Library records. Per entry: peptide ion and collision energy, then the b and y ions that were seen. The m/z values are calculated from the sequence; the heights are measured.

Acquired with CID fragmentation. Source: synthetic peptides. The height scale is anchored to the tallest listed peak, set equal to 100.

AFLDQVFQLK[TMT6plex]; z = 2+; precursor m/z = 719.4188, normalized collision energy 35
[376.28, 100] [y1]
[764.49, 83] [y4]
[489.36, 61] [y2]
[674.35, 44] [b6]
[617.42, 38] [y3]
[683.90, 31] [y9^2]
[1062.56, 15] [b9]
[863.56, 14] [y5]
[949.48, 13] [b8]
[821.42, 12] [b7]
[496.31, 9] [y6^2]
[575.28, 9] [b5]
[447.22, 8] [b4]
[553.82, 5] [y7^2]
[991.61, 5] [y6]
[1106.64, 4] [y7]
[332.20, 3] [b3]
[610.37, 3] [y8^2]
[219.11, 2] [b2]
[432.28, 1] [y5^2]

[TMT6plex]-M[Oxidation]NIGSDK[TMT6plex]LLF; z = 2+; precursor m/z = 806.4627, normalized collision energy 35
[723.92, 100] [b9^2]
[749.51, 67] [y4]
[667.38, 50] [b8^2]
[863.41, 33] [b6]
[864.54, 17] [y5]
[1008.59, 17] [y7]

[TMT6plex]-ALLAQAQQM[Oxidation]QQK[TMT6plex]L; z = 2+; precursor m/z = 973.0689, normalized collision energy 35
[907.52, 100] [b12^2]
[527.38, 45] [b3]
[726.47, 45] [b5]
[598.41, 36] [b4]
[797.51, 27] [b6]
[925.57, 27] [b7]
[1219.67, 27] [y8]
[414.29, 18] [b2]
[489.36, 18] [y2]
[745.48, 18] [y4]
[892.51, 18] [y5]
[1053.63, 18] [b8]
[1148.63, 18] [y7]
[1418.76, 18] [y10]
[301.21, 9] [b1]
[617.42, 9] [y3]
[1020.57, 9] [y6]
[1347.73, 9] [y9]

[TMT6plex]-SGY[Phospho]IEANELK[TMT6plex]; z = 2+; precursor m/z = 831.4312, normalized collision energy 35
[376.28, 100] [y1]
[803.48, 93] [y5]
[489.36, 92] [y2]
[859.38, 71] [b5]
[1045.61, 64] [y7]
[1173.50, 64] [b8]
[932.53, 53] [y6]
[1286.59, 53] [b9]
[618.40, 50] [y3]
[732.45, 49] [y4]
[617.25, 38] [b3]
[930.42, 34] [b6]
[1044.46, 33] [b7]
[730.34, 31] [b4]
[1288.64, 24] [y8]
[1345.66, 24] [y9]
[317.20, 19] [b1]
[374.22, 12] [b2]

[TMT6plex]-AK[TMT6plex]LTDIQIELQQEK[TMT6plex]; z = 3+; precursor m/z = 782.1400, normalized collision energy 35
[735.95, 100] [b9^2]
[494.32, 93] [b5^2]
[614.89, 83] [b7^2]
[671.43, 70] [b8^2]
[736.91, 66] [y10^2]
[856.52, 64] [b11^2]
[633.38, 41] [y3]
[792.49, 40] [b10^2]
[761.44, 36] [y4]
[874.52, 31] [y5]
[920.55, 29] [b12^2]
[985.07, 29] [b13^2]
[1003.56, 28] [y6]
[505.32, 26] [y2]
[376.28, 20] [y1]
[550.86, 20] [b6^2]
[1116.65, 13] [y7]
[987.62, 10] [b5]
[1357.79, 10] [y9]
[1100.71, 9] [b6]
[1228.77, 8] [b7]
[1341.85, 5] [b8]
[436.80, 4] [b4^2]
[1470.89, 4] [b9]
[1244.70, 3] [y8]
[1583.98, 3] [b10]
[329.74, 2] [b2^2]
[386.28, 2] [b3^2]
[437.76, 2] [y5^2]
[658.47, 2] [b2]
[771.55, 2] [b3]
[1022.61, 2] [y13^2]
[301.21, 1] [b1]
[872.60, 1] [b4]
[1472.82, 1] [y10]

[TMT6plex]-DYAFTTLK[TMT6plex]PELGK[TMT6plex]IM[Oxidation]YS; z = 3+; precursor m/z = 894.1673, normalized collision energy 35
[699.91, 100] [b8^2]
[812.95, 24] [b10^2]
[1282.69, 20] [y9]
[345.20, 8] [b1]
[820.48, 8] [y10^2]
[827.41, 8] [b5]
[1168.65, 8] [y16^2]
[508.26, 4] [b2]
[579.30, 4] [b3]
[726.37, 4] [b4]
[869.49, 4] [b11^2]
[928.46, 4] [b6]
[1041.55, 4] [b7]
[1051.60, 4] [y14^2]
[1056.60, 4] [y7]
[1398.80, 4] [b8]

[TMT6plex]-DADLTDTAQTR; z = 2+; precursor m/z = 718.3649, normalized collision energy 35
[576.31, 100] [y5]
[860.42, 83] [b6]
[531.26, 65] [b3]
[905.47, 50] [y8]
[345.20, 13] [b1]
[1091.53, 13] [y10]
[644.35, 11] [b4]
[1032.50, 8] [b8]
[745.39, 7] [b5]
[792.38, 7] [y7]
[1020.50, 7] [y9]
[1160.56, 6] [b9]
[416.23, 5] [b2]
[691.34, 5] [y6]
[961.47, 5] [b7]
[475.26, 3] [y4]
[1261.61, 3] [b10]
[346.17, 1] [y6^2]
[404.23, 1] [y3]

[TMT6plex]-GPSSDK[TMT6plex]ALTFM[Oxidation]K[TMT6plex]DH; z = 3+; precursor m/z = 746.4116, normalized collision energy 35
[673.34, 100] [b5]
[782.95, 15] [y9^2]
[607.86, 9] [b8^2]
[1041.58, 9] [b13^2]
[658.38, 6] [b9^2]